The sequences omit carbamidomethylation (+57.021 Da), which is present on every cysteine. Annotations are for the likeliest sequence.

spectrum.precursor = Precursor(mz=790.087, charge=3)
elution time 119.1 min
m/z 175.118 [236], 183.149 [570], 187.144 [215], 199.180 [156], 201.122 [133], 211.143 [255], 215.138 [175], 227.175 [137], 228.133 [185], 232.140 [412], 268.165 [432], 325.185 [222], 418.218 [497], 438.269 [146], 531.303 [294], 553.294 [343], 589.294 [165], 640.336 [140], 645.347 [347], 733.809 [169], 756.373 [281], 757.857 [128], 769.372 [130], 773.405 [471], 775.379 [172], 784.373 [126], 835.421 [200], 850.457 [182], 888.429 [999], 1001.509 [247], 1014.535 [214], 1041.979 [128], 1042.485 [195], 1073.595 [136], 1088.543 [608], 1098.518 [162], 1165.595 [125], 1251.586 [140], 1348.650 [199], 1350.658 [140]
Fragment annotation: y1 +R = 175.118 | y2 +G = 232.140 | y3 +W = 418.218 | y4 +L = 531.303 | y5 +N = 645.347 | y6 +Q = 773.405 | y7 +D = 888.429 | y8 +I = 1001.509 | y9 +S = 1088.543 | y11 +PY = 1348.650 | b3 +GIP = 268.165 | y6-NH3 = 756.373 | int. IP-CO = 183.149 | int. SI = 201.122 | int. IP = 211.143 | int. IN = 228.133 | int. PIN = 325.185 | int. IPIN = 438.269 | int. PINLD = 553.294
Matches:
- GIPIPINLDSPYSIDQNLWGR, probability 90%
Modified residues: none; Chemical formula: C108H166N28O32; Monoisotopic mass: 2367.2223 Da; Share of listed intensity explained: 67%; Cleavages seen: 11 of 20; Protein: Argininosuccinate synthase (argG, A0ABM5LZZ9); Organism: Bacillus atrophaeus; Observed mass: 2367.239 Da; Stretches of unproven order: G1-P3, I4-S10, P11-Y12

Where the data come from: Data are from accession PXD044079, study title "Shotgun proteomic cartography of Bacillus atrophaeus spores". The sample material stems from Bacillus atrophaeus ATCC 9372. Experimental condition: strain: ATCC 9372; material: spores; extract: SDS-PAGE single band, trypsin digest. For digestion, trypsin was used. Data were collected on Q Exactive HF.